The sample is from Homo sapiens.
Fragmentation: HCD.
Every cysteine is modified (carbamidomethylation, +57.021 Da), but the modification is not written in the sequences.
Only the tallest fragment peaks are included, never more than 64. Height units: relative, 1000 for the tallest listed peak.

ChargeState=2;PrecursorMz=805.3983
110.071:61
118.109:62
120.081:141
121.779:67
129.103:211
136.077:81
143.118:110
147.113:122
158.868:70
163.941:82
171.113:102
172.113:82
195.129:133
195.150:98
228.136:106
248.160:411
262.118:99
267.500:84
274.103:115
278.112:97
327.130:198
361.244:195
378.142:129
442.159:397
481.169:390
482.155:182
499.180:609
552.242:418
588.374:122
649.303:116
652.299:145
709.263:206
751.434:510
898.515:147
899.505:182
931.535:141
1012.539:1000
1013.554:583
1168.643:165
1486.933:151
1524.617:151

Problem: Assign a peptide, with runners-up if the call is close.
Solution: (pyro)-QNTDGVNFYNILTK 0.99

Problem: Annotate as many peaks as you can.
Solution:
- 120.081: Imm-F
- 129.103: y1-H2O
- 136.077: Imm-Y
- 147.113: y1
- 228.136: internal NI
- 248.160: y2
- 262.118: internal NF
- 274.103: internal TDG
- 278.112: internal YN
- 327.130: b3
- 361.244: y3
- 442.159: b4
- 481.169: b5-H2O
- 482.155: b5-NH3
- 499.180: b5
- 588.374: y5
- 751.434: y6
- 898.515: y7
- 1012.539: y8
- 1168.643: y10

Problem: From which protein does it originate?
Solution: Retinoid-inducible serine carboxypeptidase (SCPEP1, Q9HB40), residues 262 to 275.

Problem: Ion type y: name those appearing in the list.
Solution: y1, y2, y3, y5, y6, y7, y8 and y10.

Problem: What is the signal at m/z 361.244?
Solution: That's y3 at m/z 361.244, in other words the last 3 residues (LTK), charge 1+.

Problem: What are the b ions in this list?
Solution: b3, b4 and b5.